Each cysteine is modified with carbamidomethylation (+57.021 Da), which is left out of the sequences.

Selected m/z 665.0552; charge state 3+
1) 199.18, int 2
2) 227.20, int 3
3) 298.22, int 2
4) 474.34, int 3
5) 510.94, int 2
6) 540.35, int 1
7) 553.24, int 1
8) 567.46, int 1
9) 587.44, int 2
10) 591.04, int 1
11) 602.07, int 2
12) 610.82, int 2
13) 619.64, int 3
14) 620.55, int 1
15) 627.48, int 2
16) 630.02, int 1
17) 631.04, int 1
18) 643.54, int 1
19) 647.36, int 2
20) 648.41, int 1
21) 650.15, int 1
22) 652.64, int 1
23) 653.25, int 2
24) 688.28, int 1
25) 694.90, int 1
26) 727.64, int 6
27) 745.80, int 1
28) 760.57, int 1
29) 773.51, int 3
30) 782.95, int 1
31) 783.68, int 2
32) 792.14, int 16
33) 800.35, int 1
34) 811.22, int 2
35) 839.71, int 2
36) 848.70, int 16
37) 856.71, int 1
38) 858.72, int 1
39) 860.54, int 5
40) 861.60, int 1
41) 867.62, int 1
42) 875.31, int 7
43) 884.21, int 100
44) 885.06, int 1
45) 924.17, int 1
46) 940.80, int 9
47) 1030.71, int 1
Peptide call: LLALESQHAGLSWLTILK, probability 0.99
Mods: none | Calculated monoisotopic mass: 1992.1408 Da | Precursor error: +1.5 ppm | Intensity explained: 77% | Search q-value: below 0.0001 | Neutral mass: 1992.144 Da
Annotated peaks: {"y16²⁺": 884.21, "y15²⁺": 848.70, "y14²⁺": 792.14, "y17²⁺": 940.80, "y13²⁺": 727.64, "y7": 860.54, "y6": 773.51, "b2": 227.20, "y4": 474.34, "a2": 199.18, "b10²⁺": 510.94, "y15-H2O²⁺": 839.71, "y5": 587.44, "y7 iso1": 861.60}

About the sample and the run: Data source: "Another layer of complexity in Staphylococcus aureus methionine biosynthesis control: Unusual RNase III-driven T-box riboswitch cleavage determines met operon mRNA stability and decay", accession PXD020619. Sample from Staphylococcus aureus subsp. aureus str. Newman. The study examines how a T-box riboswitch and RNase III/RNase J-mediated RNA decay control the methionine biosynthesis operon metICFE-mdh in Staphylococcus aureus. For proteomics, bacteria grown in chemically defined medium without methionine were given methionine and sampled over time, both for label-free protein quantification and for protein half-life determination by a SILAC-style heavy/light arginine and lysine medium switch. Sample conditions: strain: Newman; material: cells; medium: chemically defined medium without methionine; treatment: methionine addition after methionine deprivation; dose: 10 mM methionine; time: 240 min after methionine addition; method: Orbitrap Elite, label-free. The peptides result from digestion with trypsin. Frag. method: CID. Fragment masses are of low resolution, good to about 0.5 m/z.